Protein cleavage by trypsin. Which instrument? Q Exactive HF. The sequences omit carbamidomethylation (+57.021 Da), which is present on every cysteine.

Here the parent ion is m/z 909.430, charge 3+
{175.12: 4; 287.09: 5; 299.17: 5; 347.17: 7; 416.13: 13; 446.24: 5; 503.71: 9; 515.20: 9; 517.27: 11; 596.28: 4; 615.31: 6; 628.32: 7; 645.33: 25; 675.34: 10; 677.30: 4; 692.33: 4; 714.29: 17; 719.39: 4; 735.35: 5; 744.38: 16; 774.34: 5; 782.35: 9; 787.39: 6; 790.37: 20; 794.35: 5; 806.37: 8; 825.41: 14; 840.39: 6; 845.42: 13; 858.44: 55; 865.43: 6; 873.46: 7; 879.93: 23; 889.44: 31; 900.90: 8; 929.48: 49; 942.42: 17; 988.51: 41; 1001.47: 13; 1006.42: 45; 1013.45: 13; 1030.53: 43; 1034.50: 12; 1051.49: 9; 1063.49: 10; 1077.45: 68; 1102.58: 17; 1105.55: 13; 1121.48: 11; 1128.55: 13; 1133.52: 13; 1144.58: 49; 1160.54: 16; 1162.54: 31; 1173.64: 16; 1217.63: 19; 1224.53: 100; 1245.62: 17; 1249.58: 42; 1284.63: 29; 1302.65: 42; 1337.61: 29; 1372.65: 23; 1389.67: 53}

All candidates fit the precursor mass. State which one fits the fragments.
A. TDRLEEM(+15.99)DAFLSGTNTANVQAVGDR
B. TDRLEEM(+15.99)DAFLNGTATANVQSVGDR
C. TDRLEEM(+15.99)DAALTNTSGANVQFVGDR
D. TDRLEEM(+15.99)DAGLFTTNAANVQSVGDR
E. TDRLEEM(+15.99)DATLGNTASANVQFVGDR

Candidate A.

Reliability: very strong, 99%
Peak annotations: 175.12 [y1], 347.17 [y3], 446.24 [y4], 503.71 [b8^2+], 517.27 [y5], 615.31 [b5], 645.33 [y6], 858.44 [y8], 929.48 [y9], 942.42 [b8-64], 1006.42 [b8], 1013.45 [b9-64], 1030.53 [y10], 1077.45 [b9], 1144.58 [y11], 1224.53 [b10], 1245.62 [y12], 1284.63 [y13-18], 1302.65 [y13], 1337.61 [b11], 1372.65 [y14-17], 1389.67 [y14]